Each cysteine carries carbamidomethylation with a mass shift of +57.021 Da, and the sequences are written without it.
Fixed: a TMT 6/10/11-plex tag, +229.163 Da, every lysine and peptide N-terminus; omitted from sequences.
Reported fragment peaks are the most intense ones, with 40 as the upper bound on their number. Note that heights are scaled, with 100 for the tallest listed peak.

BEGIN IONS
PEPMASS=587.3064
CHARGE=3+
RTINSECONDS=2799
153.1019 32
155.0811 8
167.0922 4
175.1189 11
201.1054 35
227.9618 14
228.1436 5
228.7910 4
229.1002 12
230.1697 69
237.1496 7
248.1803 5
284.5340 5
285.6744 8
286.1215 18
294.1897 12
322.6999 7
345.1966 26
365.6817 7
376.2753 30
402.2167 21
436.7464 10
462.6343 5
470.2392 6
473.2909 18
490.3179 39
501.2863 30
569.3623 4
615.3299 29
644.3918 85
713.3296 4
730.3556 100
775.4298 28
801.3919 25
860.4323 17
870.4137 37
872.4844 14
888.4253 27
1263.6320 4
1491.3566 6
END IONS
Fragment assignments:
| m/z | ion |
|---|---|
| 155.0811 | GP internal |
| 201.1054 | PM-CO internal |
| 229.1002 | PM internal |
| 230.1697 | tag ion |
| 237.1496 | y2-NH3++ |
| 285.6744 | y3-NH3++ |
| 286.1215 | PMG internal |
| 294.1897 | y3++ |
| 322.6999 | y4++ |
| 345.1966 | b1+ |
| 376.2753 | y1+ |
| 402.2167 | b2+ |
| 436.7464 | y6++ |
| 473.2909 | a3+ |
| 490.3179 | y2+ |
| 501.2863 | b3+ |
| 569.3623 | y3-H2O+ |
| 615.3299 | b4+ |
| 644.3918 | y4+ |
| 713.3296 | b5-NH3+ |
| 730.3556 | b5+ |
| 775.4298 | y5+ |
| 801.3919 | b6+ |
| 860.4323 | a7+ |
| 870.4137 | b7-H2O+ |
| 872.4844 | y6+ |
| 888.4253 | b7+ |
Sequence: N[Deamidated]GVNDASPMGPNK (99%)
PTMs: deamidation on N1
Calculated monoisotopic mass: 1758.8976 Da
Matched intensity: 87%
Cleavages seen: 12 of 12
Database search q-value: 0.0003
Neutral mass: 1758.897 Da
Order not shown by the fragments: none

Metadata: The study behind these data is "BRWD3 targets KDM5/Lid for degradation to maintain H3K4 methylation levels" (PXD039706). Organism of origin: Drosophila melanogaster. Recorded for this sample: material: embryos; time: 18-24 h after egg laying; extract: anti-HA immunoprecipitation; mixed conditions: BRWD3-HA IP and Oregon-R control IP, 3 replicates each. Digest: trypsin. Mass spectrometer Orbitrap Fusion, fragmentation HCD.